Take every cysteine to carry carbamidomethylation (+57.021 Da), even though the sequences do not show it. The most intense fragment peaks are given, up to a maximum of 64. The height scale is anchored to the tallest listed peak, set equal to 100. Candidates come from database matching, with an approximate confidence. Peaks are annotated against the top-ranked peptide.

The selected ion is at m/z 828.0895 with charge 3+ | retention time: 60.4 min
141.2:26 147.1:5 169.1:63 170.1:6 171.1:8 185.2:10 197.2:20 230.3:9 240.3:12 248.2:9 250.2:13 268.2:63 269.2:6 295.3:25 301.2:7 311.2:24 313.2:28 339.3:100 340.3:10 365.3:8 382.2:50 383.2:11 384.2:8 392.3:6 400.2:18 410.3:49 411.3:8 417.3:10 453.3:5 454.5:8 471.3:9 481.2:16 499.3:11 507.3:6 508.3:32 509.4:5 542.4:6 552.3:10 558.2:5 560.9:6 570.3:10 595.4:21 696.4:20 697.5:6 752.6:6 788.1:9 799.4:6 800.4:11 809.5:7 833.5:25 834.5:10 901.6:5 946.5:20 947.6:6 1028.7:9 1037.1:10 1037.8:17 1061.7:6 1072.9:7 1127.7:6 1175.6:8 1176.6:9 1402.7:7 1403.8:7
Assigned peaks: 147.1 is y1 +K, 248.2 is y2 +T, 411.3 is y3 +Y, 508.3 is y4 +P, 595.4 is y5 +S, 696.4 is y6 +T, 833.5 is y7 +H, 417.3 is y7^2, 946.5 is y8 +I, 1061.7 is y9 +D, 1175.6 is y10 +N, 1402.7 is y13 +GAV, 752.6 is y14^2 +T, 788.1 is y15^2 +A, 169.1 is b2 +AP, 268.2 is b3 +V, 339.3 is b4 +A, 410.3 is b5 +A, 507.3 is b6 +P, 809.5 is b9 +SQS, 230.3 is y2-H2O, 250.2 is b3-H2O, 392.3 is b5-H2O, 240.3 is a3, 311.2 is a4, 382.2 is a5, 509.4 is y4+i, 697.5 is y6+i, 834.5 is y7+i, 947.6 is y8+i
Best candidate: APVAAPSQSVATGAVNDIHTSPYTK (99%)
Monoisotopic mass: 2481.2500 Da | Precursor mass error: -1.3 ppm | Bond coverage: 19 of 24 | Observed mass: 2481.247 Da

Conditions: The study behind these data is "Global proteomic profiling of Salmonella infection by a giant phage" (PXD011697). The sample: organism: Salmonella enterica serovar Typhimurium; material: cells; medium: M9CA medium with glucose. Digest: trypsin. Mass spectrometer: Orbitrap Fusion Lumos. Fragments were measured at unit resolution, so match them within 0.5 m/z.